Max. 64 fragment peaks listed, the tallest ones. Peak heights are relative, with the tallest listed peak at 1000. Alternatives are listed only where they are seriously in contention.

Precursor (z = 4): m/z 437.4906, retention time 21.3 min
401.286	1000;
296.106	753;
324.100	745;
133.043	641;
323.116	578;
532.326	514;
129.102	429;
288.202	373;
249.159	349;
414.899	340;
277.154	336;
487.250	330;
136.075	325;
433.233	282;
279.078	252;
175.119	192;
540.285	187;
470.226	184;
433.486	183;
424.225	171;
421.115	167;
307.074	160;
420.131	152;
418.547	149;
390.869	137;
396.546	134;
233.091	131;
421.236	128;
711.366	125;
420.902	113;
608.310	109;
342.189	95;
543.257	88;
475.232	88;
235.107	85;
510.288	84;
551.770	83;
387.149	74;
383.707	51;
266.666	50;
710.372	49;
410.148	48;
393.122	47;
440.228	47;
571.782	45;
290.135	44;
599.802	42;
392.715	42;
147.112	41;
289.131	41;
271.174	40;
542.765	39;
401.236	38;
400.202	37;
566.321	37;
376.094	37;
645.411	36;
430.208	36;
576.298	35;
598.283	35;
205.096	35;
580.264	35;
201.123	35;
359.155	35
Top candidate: KKDDEKDKDIMLIR (prob. 99%)
Mods: none
Monoisotopic mass: 1745.9346 Da
Explained intensity: 40%
Backbone bonds with an ion: 9 of 13
Order not shown by the fragments: E5-D7, K8-D9
Explained peaks: 401.286 -> y3, 532.326 -> y4, 129.102 -> b2^2, 288.202 -> y2, 487.250 -> b4, 433.233 -> precursor-NH3^4, 175.119 -> y1, 540.285 -> y13^3, 470.226 -> b4-NH3, 433.486 -> precursor-NH3^4 isotope, 421.236 -> y10^3 isotope, 420.902 -> y10^3, 608.310 -> b10^2, 543.257 -> b9-NH3^2, 551.770 -> b9^2, 266.666 -> y4^2, 599.802 -> b10-NH3^2, 271.174 -> y2-NH3, 542.765 -> b9-H2O^2, 645.411 -> y5, 430.208 -> b7^2, 598.283 -> b5-H2O, 359.155 -> internal-KDD

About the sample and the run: Experimental condition: organism: Tityus metuendus; material: crude soluble venom; extract: multi-enzymatic limited digestion (trypsin, Glu-C, chymotrypsin); method: nanoLC-MS/MS, Q Exactive Plus, positive mode, DDA Top12. These are HCD spectra.